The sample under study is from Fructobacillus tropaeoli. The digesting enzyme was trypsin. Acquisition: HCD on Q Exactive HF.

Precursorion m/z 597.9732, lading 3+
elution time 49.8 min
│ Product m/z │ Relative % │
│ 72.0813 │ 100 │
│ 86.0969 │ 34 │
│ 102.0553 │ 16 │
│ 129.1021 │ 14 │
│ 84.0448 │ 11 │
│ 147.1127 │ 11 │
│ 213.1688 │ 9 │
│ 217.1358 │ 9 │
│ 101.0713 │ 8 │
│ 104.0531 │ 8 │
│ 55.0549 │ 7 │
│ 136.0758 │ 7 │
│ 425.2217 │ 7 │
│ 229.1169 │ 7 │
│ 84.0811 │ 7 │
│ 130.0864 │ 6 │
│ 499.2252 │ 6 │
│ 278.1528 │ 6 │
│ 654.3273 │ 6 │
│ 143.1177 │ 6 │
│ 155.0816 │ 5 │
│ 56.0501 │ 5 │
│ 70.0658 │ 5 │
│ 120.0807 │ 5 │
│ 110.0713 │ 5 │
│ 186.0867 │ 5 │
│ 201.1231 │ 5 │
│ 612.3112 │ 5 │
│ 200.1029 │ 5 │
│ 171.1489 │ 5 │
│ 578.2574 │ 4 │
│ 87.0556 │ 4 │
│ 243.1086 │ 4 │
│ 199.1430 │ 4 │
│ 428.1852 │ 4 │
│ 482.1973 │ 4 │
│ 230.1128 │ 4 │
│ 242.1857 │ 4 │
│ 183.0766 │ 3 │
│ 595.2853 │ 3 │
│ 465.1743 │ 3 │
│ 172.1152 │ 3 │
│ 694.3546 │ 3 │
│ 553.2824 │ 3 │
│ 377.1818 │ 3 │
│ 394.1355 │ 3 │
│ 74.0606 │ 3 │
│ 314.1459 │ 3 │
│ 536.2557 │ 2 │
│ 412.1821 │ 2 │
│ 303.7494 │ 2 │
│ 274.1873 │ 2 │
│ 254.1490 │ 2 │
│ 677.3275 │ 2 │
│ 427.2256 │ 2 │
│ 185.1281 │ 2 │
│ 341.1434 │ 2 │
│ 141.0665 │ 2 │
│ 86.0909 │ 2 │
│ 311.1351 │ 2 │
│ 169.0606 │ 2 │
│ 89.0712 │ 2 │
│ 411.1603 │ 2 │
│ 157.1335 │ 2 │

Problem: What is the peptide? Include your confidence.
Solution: ANNQAIVVEAQTQFMK (98%)

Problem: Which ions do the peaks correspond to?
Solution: [(72.08, "Imm-V"), (74.06, "y1^2"), (84.04, "Imm-E-18"), (84.08, "Imm-K-17"), (86.10, "Imm-L/I"), (87.06, "Imm-N"), (101.07, "Imm-Q"), (102.06, "Imm-E"), (104.05, "Imm-M"), (120.08, "Imm-F"), (129.10, "y1-18"), (130.09, "y1-17"), (147.11, "y1"), (157.13, "int(AI-28)"), (169.06, "b2-17"), (171.15, "int(VV-28)"), (185.13, "int(AI)"), (186.09, "b2"), (199.14, "int(VV)"), (200.10, "int(QA)"), (201.12, "int(VE-28)"), (229.12, "int(VE)"), (230.11, "int(QT)"), (243.11, "int(NQ)"), (278.15, "y2"), (314.15, "int(NQA)"), (377.18, "int(TQF)"), (411.16, "b4-17"), (425.22, "y3"), (428.19, "b4"), (482.20, "b5-17"), (499.23, "b5"), (536.26, "y4-17"), (553.28, "y4"), (595.29, "b6-17"), (612.31, "b6"), (654.33, "y5"), (694.35, "b7-17")]